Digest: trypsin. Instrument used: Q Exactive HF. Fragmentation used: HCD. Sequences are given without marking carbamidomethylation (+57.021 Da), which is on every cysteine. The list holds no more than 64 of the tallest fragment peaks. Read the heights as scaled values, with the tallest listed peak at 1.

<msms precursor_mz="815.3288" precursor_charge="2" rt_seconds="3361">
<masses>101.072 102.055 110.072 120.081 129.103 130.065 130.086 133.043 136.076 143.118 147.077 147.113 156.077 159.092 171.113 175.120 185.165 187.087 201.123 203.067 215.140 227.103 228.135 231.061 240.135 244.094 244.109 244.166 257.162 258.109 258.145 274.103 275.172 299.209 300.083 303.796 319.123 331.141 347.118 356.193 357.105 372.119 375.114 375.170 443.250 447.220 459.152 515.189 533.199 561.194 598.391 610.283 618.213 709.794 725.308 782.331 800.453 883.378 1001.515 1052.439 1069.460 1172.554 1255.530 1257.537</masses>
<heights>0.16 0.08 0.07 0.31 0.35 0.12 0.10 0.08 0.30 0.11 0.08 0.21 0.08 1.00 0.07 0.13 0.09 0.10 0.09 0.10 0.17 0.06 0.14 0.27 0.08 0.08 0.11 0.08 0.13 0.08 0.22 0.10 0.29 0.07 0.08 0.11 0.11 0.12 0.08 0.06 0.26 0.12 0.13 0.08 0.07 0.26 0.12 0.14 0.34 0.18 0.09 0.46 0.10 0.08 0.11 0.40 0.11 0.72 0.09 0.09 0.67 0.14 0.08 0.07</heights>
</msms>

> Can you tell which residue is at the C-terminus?
Lysine, K.

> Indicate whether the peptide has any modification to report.
No.

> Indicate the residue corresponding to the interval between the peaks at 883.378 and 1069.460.
Observed 186.082, residue mass 186.079, matched to tryptophan (W).

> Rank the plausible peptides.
{"DDSGWWTGDYGDQK": 0.99}

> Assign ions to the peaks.
147.113 is y1 | 275.172 is y2 | 447.220 is y4 | 610.283 is y5 | 725.308 is y6 | 782.331 is y7 | 883.378 is y8 | 1069.460 is y9 | 1255.530 is y10 | 231.061 is b2 | 375.114 is b4 | 561.194 is b5 | 129.103 is y1-H2O | 130.086 is y1-NH3 | 257.162 is y2-H2O | 258.145 is y2-NH3 | 1052.439 is y9-NH3 | 300.083 is b3-H2O | 357.105 is b4-H2O | 203.067 is a2 | 347.118 is a4 | 533.199 is a5 | 244.094 is internal DQ | 244.109 is internal GW | 274.103 is internal TGD | 331.141 is internal SGW | 101.072 is immonium Q | 136.076 is immonium Y | 159.092 is immonium W

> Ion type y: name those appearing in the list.
y1, y2, y4, y5, y6, y7, y8, y9 and y10.